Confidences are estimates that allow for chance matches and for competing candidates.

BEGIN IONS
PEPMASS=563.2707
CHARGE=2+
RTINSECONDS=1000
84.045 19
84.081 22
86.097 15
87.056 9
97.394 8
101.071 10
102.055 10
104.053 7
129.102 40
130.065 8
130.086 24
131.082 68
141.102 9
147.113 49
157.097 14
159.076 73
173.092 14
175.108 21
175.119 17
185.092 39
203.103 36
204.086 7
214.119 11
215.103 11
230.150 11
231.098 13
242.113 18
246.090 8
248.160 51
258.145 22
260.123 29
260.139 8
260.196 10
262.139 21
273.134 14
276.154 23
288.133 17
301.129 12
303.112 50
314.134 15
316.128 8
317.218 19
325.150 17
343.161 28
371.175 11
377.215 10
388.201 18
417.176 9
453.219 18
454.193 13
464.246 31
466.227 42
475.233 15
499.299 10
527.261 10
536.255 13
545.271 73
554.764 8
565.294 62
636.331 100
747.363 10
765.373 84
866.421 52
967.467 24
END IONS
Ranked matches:
1. SATTEATSTTR	very strong
Modified residues: none
Molecular formula: C43H76N14O21
Calculated monoisotopic mass: 1124.5309 Da
Error: -3.6 ppm
Protein match: Uncharacterized protein (PLOB_00012684, A0ABN8NF75)
Position in protein: 25-35
Measured neutral mass: 1124.527 Da
Peak identities:
- 84.05: imm. E-18
- 102.06: imm. E
- 131.08: a2
- 159.08: b2
- 173.09: internal-AT
- 175.11: internal-TT-28
- 175.12: y1
- 185.09: internal-TT-18
- 203.10: internal-TT
- 231.10: internal-TE
- 242.11: b3-18
- 260.12: b3
- 343.16: b4-18
- 377.22: y3
- 464.25: y4
- 475.23: y9-18^2
- 554.76: precursor-17^2
- 565.29: y5
- 636.33: y6
- 747.36: y7-18
- 765.37: y7
- 866.42: y8
- 967.47: y9

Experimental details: Species sampled: Porites lobata. Proteolysis was carried out with trypsin. How were the spectra acquired? On Q Exactive, using HCD.